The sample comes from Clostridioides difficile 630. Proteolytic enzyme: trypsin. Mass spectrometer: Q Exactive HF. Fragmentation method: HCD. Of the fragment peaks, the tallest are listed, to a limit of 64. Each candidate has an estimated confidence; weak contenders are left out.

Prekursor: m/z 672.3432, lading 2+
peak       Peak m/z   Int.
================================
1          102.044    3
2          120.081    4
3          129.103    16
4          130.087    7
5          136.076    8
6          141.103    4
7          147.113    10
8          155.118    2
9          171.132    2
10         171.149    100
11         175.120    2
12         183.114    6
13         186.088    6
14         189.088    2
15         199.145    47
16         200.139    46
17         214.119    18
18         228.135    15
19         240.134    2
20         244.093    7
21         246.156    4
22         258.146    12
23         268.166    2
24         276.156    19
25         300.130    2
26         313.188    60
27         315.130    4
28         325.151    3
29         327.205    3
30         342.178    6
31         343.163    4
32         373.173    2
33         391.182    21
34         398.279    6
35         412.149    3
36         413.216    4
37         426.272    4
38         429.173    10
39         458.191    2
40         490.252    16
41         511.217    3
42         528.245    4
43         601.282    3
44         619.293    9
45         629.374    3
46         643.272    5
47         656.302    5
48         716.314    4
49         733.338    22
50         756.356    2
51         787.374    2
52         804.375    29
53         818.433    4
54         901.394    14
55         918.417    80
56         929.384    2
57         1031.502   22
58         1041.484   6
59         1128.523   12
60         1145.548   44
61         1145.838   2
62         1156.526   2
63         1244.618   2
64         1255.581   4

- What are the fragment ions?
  {"y1": 147.113, "y2": 276.156, "y3": 391.182, "y4": 490.252, "y5": 619.293, "y6": 733.338, "y7": 804.375, "y8": 918.417, "y9": 1031.502, "y10": 1145.548, "y11": 1244.618, "b2": 199.145, "b3": 313.188, "b4": 426.272, "y1-H2O": 129.103, "y1-NH3": 130.087, "y2-H2O": 258.146, "y3-H2O": 373.173, "y5-H2O": 601.282, "y6-NH3": 716.314, "y8-NH3": 901.394, "y10-NH3": 1128.523, "a2": 171.149, "a4": 398.279, "int(NA)": 186.088, "int(NI-CO)": 200.139, "int(VN)": 214.119, "int(NI)": 228.135, "int(NE)": 244.093, "int(NAN)": 300.130, "int(ANE)": 315.130, "int(NEV-H2O)": 325.151, "int(VNI)": 327.205, "int(NIN)": 342.178, "int(NEV)": 343.163, "int(NINA)": 413.216, "int(NANE)": 429.173, "int(NEVD)": 458.191}

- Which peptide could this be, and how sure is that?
  * VVNINANEVDEK [99%]

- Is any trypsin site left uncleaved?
  Zero missed sites.

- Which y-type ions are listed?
  y1, y2, y3, y4, y5, y6, y7, y8, y9, y10 and y11.